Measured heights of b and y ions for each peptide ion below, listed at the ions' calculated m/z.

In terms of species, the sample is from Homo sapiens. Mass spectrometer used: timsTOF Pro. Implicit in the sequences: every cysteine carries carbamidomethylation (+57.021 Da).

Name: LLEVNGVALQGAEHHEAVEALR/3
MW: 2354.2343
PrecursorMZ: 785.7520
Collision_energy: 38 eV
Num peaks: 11
455.2864 56 b4
587.3511 55 y5
631.3178 55 y11++
723.8578 15 y13++
787.4308 68 y7
815.9185 80 y15++
893.9634 100 y17++
924.4897 48 y8
950.9849 42 y18++
1000.5190 90 y19++
1065.0403 72 y20++

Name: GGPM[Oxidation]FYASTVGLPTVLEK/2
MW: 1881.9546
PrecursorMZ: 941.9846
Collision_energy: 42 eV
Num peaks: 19
359.1384 95 b4
488.3079 57 y4
506.2068 100 b5
669.2701 76 b6
686.4083 83 y6
740.3073 94 b7
799.4924 50 y7
827.3392 59 b8
856.5139 47 y8
928.3870 9 b9
955.5823 39 y9
1027.4553 57 b10
1056.6299 70 y10
1084.4768 68 b11
1143.6620 71 y11
1197.5609 85 b12
1214.6991 79 y12
1377.7625 49 y13
1524.8308 36 y14

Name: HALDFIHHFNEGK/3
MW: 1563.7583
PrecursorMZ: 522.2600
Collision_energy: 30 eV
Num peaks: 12
366.1772 75 y6++
437.2143 45 b4
447.2198 68 y4
584.2827 57 b5
594.2882 69 y5
678.8384 49 y11++
697.3668 33 b6
709.8336 100 b12++
714.3569 51 y12++
731.3471 22 y6
834.4257 52 b7
868.4060 34 y7

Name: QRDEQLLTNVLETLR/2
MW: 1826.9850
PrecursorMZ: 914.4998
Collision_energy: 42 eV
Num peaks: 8
389.2507 95 y3
400.1939 100 b3
518.2933 50 y4
529.2365 57 b4
945.5364 95 y8
1171.7045 49 y10
1197.6222 35 b10
1310.7063 45 b11

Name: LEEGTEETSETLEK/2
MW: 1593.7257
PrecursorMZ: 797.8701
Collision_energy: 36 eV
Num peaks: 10
243.1339 47 b2
372.1765 95 b3
389.2395 19 y3
490.2871 84 y4
530.2457 48 b5
706.3618 100 y6
807.4094 52 y7
936.4520 79 y8
1065.4946 57 y9
1352.6063 54 y12

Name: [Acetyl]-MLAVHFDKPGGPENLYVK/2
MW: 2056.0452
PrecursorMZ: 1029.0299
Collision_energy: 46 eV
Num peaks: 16
287.1424 54 b2
358.1795 99 b3
409.2445 39 y3
522.3286 100 y4
594.3068 72 b5
636.3715 40 y5
741.3752 47 b6
856.4022 28 b7
976.5098 26 y9
984.4971 54 b8
1073.5626 78 y10
1201.6576 36 y11
1316.6844 29 y12
1421.6882 37 b13
1463.7529 32 y13
1535.7311 35 b14

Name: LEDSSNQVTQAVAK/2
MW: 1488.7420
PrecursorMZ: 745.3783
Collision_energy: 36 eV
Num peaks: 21
243.1339 19 b2
317.2183 50 y3
358.1609 43 b3
388.2554 60 y4
445.1929 51 b4
516.3140 22 y5
532.2249 52 b5
617.3617 92 y6
646.2679 53 b6
716.4301 80 y7
774.3264 53 b7
844.4887 32 y8
873.3948 78 b8
958.5316 26 y9
1045.5636 44 y10
1102.5011 51 b10
1132.5957 37 y11
1173.5382 20 b11
1247.6227 100 y12
1272.6067 21 b12
1343.6438 38 b13